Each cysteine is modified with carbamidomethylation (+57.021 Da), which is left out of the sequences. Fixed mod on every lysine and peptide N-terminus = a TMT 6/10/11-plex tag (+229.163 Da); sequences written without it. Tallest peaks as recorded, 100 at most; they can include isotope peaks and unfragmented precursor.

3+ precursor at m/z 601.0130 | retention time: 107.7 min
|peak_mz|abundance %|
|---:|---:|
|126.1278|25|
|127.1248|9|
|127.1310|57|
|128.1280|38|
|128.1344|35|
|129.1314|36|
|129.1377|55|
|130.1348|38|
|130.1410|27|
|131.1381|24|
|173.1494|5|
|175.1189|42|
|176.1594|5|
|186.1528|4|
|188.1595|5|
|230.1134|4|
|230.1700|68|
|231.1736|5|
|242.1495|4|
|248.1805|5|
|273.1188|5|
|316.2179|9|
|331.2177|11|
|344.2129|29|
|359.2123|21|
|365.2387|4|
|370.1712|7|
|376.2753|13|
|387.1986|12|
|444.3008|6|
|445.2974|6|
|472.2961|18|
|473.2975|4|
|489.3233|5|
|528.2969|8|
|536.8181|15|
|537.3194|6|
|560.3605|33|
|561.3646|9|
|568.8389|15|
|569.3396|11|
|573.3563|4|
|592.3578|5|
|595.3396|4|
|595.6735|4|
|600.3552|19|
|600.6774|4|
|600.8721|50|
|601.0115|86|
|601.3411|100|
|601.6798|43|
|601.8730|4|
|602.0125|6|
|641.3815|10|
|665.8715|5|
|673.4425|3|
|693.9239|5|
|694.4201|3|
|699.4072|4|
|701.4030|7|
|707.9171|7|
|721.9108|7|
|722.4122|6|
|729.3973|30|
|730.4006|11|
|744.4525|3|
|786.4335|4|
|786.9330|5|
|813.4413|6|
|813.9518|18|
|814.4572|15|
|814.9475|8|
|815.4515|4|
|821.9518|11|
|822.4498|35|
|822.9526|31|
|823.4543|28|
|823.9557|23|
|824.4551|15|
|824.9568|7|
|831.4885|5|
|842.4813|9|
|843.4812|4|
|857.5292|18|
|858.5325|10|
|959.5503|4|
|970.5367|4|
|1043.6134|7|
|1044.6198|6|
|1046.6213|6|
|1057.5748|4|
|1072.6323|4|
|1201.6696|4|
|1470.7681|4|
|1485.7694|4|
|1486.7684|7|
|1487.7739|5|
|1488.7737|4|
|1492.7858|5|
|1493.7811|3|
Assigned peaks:
y1 +R 175.12
y3 +PD 387.20
y4 +K 744.45
y5 +S 831.49
y6 +Q 959.55
y7 +L 1072.63
y7++ 536.82
y8 +E 1201.67
y10++ +IQ 721.91
b1 +E 359.21
b2 +I 472.30
b4 +QE 729.40
b5 +L 842.48
b6 +Q 970.54
b7 +S 1057.57
b8++ +K 707.92
b10++ +PD 813.95
y2-NH3 273.12
y3-NH3 370.17
b8-NH3++ 699.41
a1 331.22
a2 444.30
a4 701.40
parent-NH3+++ 595.34
parent+++ 601.01
QSK internal 573.36
whole tag 230.17
tag reporter 126.13
tag reporter 127.12
tag reporter 127.13
tag reporter 128.13
tag reporter 128.13
tag reporter 129.13
tag reporter 129.14
tag reporter 130.13
tag reporter 130.14
tag reporter 131.14
whole tag M+1 231.17
b2 M+1 473.30
y7++ M+1 537.32
parent-NH3+++ M+1 595.67
parent+++ M+1 601.34
parent+++ M+2 601.68
parent+++ M+3 602.01
y10++ M+1 722.41
b4 M+1 730.40
b10++ M+1 814.46
b5 M+1 843.48
Ranking: {"EIQELQSKPDR": "99%"}
PTMs: only the fixed ones; Elemental formula: C72[13C]8H135N19[15N]2O25; Calculated monoisotopic mass: 1800.0147 Da; Matched intensity: 64%; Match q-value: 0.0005; Organism: Homo sapiens; Neutral mass: 1800.017 Da; Order taken from the database: P9-D10

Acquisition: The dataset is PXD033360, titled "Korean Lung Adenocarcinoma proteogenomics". The sample material stems from Homo sapiens. Experimental condition: material: lung tissue; clinical group: never-smoker lung adenocarcinoma without EGFR or ALK alteration; extract: tryptic peptides, high-pH reversed-phase fraction, global proteome; fraction: 7. The enzyme used for digestion was trypsin. Precursors were fragmented using HCD; instrument: Q Exactive.